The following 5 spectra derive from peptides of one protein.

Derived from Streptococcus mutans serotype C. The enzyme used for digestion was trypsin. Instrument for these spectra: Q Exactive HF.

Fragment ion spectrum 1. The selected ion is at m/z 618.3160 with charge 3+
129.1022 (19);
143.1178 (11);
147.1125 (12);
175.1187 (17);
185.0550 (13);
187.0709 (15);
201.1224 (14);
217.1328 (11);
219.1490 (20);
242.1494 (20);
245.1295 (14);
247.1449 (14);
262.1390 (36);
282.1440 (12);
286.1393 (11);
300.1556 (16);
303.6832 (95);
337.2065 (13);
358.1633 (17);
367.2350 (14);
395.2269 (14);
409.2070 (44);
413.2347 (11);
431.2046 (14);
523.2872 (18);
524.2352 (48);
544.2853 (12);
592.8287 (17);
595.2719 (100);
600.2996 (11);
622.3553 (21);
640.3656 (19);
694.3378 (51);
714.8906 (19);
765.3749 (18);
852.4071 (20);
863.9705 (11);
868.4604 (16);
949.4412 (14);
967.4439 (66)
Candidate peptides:
1. EGLLQVFVDSAVADFDK (confidence 0.99)
Peak identities: y5 595.2719, y9 967.4439, y6 694.3378, y4 524.2352, y3 409.2070, y2 262.1390, b6-H2O 622.3553, int VF-CO 219.1490, y8 852.4071, int LQ 242.1494, b6 640.3656, y1-H2O 129.1022, b5-H2O 523.2872, y7 765.3749, b3 300.1556, b2 187.0709, b4-H2O 395.2269, int VF 247.1449, y1 147.1125, b3-H2O 282.1440, b4 413.2347, int VAD 286.1393

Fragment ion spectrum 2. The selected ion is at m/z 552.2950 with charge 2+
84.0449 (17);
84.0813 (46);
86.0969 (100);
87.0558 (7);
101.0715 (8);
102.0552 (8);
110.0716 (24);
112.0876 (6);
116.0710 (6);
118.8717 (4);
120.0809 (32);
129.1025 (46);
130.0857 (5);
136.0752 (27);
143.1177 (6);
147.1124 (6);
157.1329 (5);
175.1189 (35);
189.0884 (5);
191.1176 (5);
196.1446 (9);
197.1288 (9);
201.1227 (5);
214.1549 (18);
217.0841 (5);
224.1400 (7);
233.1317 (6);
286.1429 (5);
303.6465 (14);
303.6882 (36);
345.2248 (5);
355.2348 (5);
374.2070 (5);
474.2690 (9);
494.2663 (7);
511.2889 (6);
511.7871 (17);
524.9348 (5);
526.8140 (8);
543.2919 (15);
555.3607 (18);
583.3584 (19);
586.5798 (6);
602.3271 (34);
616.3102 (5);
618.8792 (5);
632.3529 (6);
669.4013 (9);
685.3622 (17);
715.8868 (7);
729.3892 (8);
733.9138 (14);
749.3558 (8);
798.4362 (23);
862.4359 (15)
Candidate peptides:
1. QLLM[Oxidation]GAGLER (confidence 0.98)
Peak identities: immonium L/I 86.0969, y1 175.1189, y6 602.3271, a2 214.1549, y7-CH4SO 685.3622, immonium E-H2O 84.0449, y8 862.4359, precursor-H2O^2+ 543.2919, y4 474.2690, y7 749.3558, immonium E 102.0552, a1 101.0715, b2-H2O 224.1400, immonium R-NH3 112.0876, b3 355.2348

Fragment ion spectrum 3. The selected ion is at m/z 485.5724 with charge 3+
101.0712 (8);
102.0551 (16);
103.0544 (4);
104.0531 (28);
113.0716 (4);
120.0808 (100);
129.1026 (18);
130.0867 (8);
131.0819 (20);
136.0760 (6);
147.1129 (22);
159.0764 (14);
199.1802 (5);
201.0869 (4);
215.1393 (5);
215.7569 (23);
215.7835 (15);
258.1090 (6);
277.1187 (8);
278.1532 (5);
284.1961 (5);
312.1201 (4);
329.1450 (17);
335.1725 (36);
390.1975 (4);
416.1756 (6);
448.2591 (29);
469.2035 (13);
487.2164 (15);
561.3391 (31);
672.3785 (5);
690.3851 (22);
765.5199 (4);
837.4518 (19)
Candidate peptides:
1. SAQEAMFELLGMK (confidence 0.99)
Peak identities: immonium F 120.0808, y3 335.1725, y5 561.3391, y4 448.2591, immonium M 104.0531, y6 690.3851, y1 147.1129, a2 131.0819, y7 837.4518, y1-H2O 129.1026, int AQE 329.1450, immonium E 102.0551, b5 487.2164, b2 159.0764, b5-H2O 469.2035, y1-NH3 130.0867, immonium Q 101.0712, int FE 277.1187, int QE 258.1090, b4 416.1756, y2 278.1532, y6-H2O 672.3785, int LLG 284.1961, y10^3+ 390.1975, int EA 201.0869

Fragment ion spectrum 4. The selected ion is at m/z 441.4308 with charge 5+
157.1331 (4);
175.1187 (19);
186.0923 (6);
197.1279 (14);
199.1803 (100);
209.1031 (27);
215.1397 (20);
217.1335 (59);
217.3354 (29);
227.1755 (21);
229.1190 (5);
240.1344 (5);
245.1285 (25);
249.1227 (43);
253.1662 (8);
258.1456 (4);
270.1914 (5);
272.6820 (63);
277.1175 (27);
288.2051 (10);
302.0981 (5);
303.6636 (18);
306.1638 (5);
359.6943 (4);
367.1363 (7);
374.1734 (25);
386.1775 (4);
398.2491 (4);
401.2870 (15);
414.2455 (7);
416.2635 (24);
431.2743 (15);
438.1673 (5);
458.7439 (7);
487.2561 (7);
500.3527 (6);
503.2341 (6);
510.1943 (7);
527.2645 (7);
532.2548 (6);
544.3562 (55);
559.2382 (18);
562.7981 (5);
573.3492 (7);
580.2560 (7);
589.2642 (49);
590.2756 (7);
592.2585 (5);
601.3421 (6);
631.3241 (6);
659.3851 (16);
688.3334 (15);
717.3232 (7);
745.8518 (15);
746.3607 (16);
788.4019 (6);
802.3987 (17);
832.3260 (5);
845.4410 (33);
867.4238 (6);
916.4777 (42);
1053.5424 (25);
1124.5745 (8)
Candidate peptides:
1. LLPFELDNHAHAGEDIRQK (confidence 0.99)
Peak identities: a2 199.1803, y4^2+ 272.6820, int PF-CO 217.1335, y4 544.3562, int FE-CO 249.1227, y8 916.4777, y7 845.4410, int HA 209.1031, int FE 277.1175, int PF 245.1285, y9 1053.5424, int PFE 374.1734, b2 227.1755, y14^2+ 802.3987, y5 659.3851, y3 431.2743, y12^2+ 688.3334, y13^2+ 745.8518, y10 1124.5745, y8^2+ 458.7439, int DNH 367.1363, y3-NH3 414.2455, int LPFE 487.2561, y11^2+ 631.3241, y10^2+ 562.7981, int IR 270.1914, int GED 302.0981, int LD 229.1190, y8^3+ 306.1638, int IRQ 398.2491, y2-NH3 258.1456

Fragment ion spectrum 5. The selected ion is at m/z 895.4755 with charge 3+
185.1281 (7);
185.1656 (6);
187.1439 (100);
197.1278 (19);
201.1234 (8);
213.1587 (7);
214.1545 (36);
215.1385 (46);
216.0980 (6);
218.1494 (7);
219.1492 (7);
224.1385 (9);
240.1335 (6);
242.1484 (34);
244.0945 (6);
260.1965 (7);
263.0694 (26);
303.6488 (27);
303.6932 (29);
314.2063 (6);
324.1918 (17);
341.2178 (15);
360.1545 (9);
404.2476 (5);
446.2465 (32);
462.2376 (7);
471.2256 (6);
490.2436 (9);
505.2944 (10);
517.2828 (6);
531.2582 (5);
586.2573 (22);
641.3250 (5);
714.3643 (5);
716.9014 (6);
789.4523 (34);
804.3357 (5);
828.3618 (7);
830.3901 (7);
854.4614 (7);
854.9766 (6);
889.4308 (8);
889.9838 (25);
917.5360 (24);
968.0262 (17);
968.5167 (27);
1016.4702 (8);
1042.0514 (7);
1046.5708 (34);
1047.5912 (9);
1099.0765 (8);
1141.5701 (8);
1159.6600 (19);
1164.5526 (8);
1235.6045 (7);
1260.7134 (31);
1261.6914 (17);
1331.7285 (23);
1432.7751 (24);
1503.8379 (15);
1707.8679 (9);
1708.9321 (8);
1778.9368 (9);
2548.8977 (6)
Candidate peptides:
1. QLVM[Oxidation]DFGVAGFATATIEKGQVTGSLK (confidence 0.90)
Peak identities: int TI-CO 187.1439, int TI 215.1385, a2 214.1545, y10 1046.5708, y8 789.4523, b2 242.1484, y12 1260.7134, int M[Oxidation]D 263.0694, y18^2+ 889.9838, y9 917.5360, y14 1432.7751, y13 1331.7285, b5-NH3 586.2573, y11 1159.6600, int TI-H2O 197.1278, b3-NH3 324.1918, y20^2+ 968.0262, b3 341.2178, y15 1503.8379, y5 505.2944, b2-H2O 224.1385, y18 1778.9368, y22^2+ 1099.0765, b10-H2O 1016.4702, b11-NH3 1164.5526, int VT 201.1234, y17^2+ 854.4614, y2 260.1965, int LV 213.1587, y14^2+ 716.9014, b4-NH3 471.2256, int LV-CO 185.1656, y4 404.2476

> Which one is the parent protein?
Aspartate--tRNA(Asp/Asn) ligase (aspS1, Q8DSG3).

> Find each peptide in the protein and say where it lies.
EGLLQVFVDSAVADFDK (42-58), LLPFELDNHAHAGEDIRQK (106-124), QLLMGAGLER (200-209), QLVMDFGVAGFATATIEKGQVTGSLK (342-367), SAQEAMFELLGMK (492-504).

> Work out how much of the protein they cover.
85 of 583 residues, which is 15%.